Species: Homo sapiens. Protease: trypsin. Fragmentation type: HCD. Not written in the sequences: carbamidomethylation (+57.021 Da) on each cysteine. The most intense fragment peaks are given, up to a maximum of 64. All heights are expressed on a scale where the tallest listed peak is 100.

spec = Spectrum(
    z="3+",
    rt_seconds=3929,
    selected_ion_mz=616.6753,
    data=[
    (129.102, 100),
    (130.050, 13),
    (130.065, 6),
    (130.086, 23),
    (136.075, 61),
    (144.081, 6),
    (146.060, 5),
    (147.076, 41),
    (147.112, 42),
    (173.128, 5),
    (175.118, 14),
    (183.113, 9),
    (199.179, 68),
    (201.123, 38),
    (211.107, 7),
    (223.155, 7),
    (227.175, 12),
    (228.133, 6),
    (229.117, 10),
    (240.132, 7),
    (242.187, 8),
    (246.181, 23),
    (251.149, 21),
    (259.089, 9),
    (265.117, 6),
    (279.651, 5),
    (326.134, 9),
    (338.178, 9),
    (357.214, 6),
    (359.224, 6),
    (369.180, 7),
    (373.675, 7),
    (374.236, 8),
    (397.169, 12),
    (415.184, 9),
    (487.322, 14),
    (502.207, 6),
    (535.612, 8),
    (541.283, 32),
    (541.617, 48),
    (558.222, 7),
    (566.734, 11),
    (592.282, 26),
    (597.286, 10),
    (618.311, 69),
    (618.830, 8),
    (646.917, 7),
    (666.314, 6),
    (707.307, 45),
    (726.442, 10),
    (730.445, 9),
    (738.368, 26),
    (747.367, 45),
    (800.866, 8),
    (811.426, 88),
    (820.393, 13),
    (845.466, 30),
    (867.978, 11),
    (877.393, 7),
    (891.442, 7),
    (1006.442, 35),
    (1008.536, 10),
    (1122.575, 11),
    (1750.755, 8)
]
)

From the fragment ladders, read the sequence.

The neutral mass of the precursor (m/z 616.6753, 3+) is 1847.004 Da.

Reading from the C-terminal end, the y series starts at water plus a proton (19.018):
y1 147.112: +128.094 = K
y2 246.181: +99.069 = V
y3 374.236: +128.055 = Q
y4 487.322: +113.086 = L/I
y6 730.445: +243.123 = perhaps D + K, or R + S (order unknown)
y7 845.466: +115.021 = D
y8 1008.536: +163.070 = Y
y9 1122.575: +114.039 = N
From the final y ion to the full peptide (MH+): 725.44 = an unresolved gap

b series, read from the N-terminus, beginning at a proton (1.007):
b2 227.175: +226.168 = perhaps L/I + L/I
b(n) 726.442: +499.267 = an unresolved gap

These steps get as far as {226.168}{499.267}NYD{243.123}LQVK, leaving the gaps open. Mass does not tell L from I, so L stands for either.

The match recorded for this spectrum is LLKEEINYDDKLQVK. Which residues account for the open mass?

226.168: LL, 226.168 by calculation
499.267: KEEI, 499.264 by calculation
243.123: DK, 243.122 by calculation
The peptide's calculated mass is 1847.004 Da.

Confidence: 0.99
Peak assignments: {"129.102": "y1-H2O+", "130.086": "y1-NH3+", "136.075": "imm. Y", "147.112": "y1+", "199.179": "a2+", "227.175": "b2+", "228.133": "int IN", "242.187": "int LK", "246.181": "y2+", "357.214": "y3-NH3+", "374.236": "y3+", "487.322": "y4+", "541.283": "y13+++", "541.617": "y13+++ M+1", "726.442": "b6+", "730.445": "y6+", "738.368": "y12-H2O++", "747.367": "y12++", "811.426": "y13++", "845.466": "y7+", "867.978": "y14++", "1008.536": "y8+", "1122.575": "y9+"}